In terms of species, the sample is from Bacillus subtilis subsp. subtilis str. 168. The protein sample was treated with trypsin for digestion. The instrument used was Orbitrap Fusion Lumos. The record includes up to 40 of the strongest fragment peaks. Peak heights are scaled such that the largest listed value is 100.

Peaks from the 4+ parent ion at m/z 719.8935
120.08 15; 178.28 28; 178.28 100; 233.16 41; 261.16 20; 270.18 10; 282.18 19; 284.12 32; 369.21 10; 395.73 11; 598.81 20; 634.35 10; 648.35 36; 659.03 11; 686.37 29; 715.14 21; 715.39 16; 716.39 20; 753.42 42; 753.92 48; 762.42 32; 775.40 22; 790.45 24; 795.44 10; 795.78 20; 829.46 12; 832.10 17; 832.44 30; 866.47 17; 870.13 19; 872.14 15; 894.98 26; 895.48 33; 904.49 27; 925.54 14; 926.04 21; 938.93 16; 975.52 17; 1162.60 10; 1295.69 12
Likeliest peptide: PDIRPHYFIGVPIPEGIANPIYQAAK (0.90)
Modified residues: none | Molecular formula: C136H206N34O35 | Precursor mass error: +2.2 ppm | Protein: RNA 2',3'-cyclic phosphodiesterase (ytlP, O34570) | Neutral mass: 2875.545 Da
Matched peaks:
753.92  b13^2 M+1
753.42  b13^2
648.35  b11^2
895.48  b16^2 M+1
284.12  internal PEG
686.37  y13^2
904.49  y8
894.98  b16^2
790.45  y7
598.81  b10^2
716.39  b6
866.47  b15^2
975.52  y9
715.39  precursor-H2O^4
120.08  immonium F
1295.69  b11
395.73  y7^2
270.18  internal IGV